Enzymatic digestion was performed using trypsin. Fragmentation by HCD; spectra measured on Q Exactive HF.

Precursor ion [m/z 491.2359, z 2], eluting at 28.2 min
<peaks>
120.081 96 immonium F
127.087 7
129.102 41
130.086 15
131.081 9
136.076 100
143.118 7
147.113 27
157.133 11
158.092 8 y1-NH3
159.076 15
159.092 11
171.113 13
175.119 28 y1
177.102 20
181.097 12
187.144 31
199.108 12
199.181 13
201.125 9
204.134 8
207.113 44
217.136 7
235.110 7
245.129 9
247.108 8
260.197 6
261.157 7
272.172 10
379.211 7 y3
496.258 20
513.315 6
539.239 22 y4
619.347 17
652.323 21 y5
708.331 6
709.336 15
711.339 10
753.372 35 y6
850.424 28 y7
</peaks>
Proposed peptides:
1. MPTLC[Carbamidomethyl]GFR [90%]
2. MPTIC[Carbamidomethyl]GFR [5%]
I/L variants: identical fragment masses.
Formula: C42H68N12O11S2 | Explained intensity: 31% | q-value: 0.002 | Observed mass: 980.457 Da | Order not shown by the fragments: G6-F7